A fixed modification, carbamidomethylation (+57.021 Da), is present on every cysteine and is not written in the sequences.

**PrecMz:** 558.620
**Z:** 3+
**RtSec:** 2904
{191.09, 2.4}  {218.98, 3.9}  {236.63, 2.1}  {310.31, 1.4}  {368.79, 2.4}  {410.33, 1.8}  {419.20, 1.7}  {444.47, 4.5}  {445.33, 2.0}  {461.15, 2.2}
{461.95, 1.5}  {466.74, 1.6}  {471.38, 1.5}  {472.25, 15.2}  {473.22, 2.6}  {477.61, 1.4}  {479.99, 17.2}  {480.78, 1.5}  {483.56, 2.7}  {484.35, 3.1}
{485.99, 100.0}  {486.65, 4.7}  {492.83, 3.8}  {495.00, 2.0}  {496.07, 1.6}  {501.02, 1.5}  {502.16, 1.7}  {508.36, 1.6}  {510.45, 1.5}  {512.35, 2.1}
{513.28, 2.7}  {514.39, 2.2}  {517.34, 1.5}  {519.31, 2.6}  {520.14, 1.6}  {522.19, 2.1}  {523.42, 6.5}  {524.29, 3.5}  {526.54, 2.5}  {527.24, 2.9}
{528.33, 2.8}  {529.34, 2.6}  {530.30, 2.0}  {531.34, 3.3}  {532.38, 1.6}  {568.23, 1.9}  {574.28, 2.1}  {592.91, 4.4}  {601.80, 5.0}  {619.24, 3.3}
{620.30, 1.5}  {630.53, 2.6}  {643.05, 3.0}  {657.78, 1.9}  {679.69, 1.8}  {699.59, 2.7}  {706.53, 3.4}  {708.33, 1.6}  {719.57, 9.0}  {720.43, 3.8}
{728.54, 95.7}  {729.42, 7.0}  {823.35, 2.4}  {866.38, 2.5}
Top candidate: SMPVAHYPATFPSIR [very high]
PTMs: none | Calculated mass: 1672.8395 Da | Share of listed intensity explained: 66% | Bond coverage: 3 of 14 | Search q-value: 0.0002 | Protein: Squalene monooxygenase (TCDM_04105, V5BRL1) | Measured neutral mass: 1672.838 Da | Order not shown by the fragments: S1-M2, P3-T10, P12-R15
Peak labels: {"191.09": "a2", "218.98": "b2", "472.25": "y4", "473.22": "y4+i", "479.99": "y13-H2O³⁺", "485.99": "y13³⁺ or b5", "601.80": "b11²⁺", "619.24": "y5", "620.30": "y5+i", "719.57": "y13-H2O²⁺", "728.54": "y13²⁺"}

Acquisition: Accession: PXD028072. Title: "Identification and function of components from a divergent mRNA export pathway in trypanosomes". Species: Trypanosoma cruzi Dm28c. Experimental condition: strain: Dm28c; genotype: wild type. Digestion was done with trypsin. The measurements were made on LTQ Orbitrap XL ETD. Fragment masses are of low resolution, good to about 0.5 m/z.